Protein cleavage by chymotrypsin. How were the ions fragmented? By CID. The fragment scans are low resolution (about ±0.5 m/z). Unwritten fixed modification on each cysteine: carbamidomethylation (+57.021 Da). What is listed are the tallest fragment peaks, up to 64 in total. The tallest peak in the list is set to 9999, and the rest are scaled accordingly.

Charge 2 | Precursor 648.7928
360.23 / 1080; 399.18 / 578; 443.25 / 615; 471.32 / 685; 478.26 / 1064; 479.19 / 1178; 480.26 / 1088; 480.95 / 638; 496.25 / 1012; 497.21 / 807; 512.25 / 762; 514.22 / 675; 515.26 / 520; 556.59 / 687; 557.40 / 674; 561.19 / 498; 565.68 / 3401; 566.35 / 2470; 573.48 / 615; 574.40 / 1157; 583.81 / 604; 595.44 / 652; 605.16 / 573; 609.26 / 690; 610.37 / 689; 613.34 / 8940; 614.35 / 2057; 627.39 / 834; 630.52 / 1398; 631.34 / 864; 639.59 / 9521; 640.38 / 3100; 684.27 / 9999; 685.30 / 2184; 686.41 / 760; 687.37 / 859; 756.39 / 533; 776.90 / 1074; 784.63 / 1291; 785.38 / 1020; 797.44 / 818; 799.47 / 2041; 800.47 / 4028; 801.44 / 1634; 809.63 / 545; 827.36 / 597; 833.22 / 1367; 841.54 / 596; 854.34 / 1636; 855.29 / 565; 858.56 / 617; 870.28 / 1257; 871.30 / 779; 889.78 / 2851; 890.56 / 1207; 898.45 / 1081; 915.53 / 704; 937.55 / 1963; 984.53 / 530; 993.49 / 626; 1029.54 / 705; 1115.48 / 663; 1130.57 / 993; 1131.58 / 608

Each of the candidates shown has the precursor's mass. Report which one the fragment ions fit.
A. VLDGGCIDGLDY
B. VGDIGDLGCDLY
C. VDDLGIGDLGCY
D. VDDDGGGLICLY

The answer is C. In terms of matched b and y ions, the counts are 2 for A, 4 for B, 11 for C and 1 for D.

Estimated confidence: 0.99
Fragment ions:
399.18  y3
443.25  b4
512.25  y4
595.44  b6-H2O
609.26  y5-H2O
613.34  b6
614.35  b6 iso1
627.39  y5
639.59  parent-H2O++
684.27  y6
685.30  y6 iso1
785.38  b8
797.44  y7
854.34  y8
855.29  y8 iso1
898.45  b9
937.55  b10-H2O
1115.48  b11